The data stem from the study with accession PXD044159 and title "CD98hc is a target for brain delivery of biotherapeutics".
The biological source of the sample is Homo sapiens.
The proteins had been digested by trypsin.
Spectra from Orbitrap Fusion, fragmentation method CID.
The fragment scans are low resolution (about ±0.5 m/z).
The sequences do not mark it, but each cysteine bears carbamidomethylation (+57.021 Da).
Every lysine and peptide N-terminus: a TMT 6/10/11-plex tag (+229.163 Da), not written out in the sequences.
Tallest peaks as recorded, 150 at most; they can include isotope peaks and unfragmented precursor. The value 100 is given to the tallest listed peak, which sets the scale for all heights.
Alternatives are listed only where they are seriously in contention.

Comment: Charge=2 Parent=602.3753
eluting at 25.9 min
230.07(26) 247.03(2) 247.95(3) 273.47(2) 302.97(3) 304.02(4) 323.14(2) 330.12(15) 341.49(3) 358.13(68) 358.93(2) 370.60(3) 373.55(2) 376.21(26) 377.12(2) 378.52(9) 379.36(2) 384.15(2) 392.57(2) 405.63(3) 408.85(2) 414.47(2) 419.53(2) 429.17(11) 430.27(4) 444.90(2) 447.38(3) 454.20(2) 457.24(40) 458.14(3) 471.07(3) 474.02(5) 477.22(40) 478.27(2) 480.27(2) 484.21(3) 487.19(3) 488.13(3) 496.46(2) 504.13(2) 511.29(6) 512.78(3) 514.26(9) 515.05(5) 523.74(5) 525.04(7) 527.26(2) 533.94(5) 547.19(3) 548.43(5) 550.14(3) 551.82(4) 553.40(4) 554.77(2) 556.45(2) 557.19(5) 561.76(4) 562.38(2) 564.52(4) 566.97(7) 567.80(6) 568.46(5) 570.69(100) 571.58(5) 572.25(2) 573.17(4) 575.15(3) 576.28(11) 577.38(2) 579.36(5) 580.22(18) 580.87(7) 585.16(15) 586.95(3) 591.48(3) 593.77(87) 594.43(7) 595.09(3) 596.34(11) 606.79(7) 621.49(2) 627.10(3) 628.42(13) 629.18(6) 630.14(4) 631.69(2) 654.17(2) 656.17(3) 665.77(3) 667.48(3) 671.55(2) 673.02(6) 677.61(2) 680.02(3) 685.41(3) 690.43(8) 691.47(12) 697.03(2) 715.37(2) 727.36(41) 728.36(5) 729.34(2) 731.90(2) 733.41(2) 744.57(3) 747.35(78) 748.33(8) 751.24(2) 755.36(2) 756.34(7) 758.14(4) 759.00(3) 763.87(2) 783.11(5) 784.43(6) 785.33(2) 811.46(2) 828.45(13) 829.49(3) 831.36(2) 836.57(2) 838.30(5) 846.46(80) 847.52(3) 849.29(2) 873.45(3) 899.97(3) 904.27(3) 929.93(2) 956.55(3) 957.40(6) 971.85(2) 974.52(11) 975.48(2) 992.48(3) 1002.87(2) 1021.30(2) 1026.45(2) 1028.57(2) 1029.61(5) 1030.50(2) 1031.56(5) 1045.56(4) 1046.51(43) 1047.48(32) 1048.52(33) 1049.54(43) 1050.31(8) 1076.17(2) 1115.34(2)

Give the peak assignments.
330.12  a1
358.13  b1
376.21  y1
377.12  y1 isotope
429.17  a2
457.24  b2
458.14  b2 isotope
477.22  y2
478.27  y2 isotope
514.26  b3
576.28  y3
577.38  y3 isotope
593.77  precursor-H2O²⁺
628.42  b4
690.43  y4
727.36  b5
728.36  b5 isotope
747.35  y5
748.33  y5 isotope
828.45  b6
846.46  y6
847.52  y6 isotope

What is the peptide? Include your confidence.
1. QVGNVTK (prob. 99%)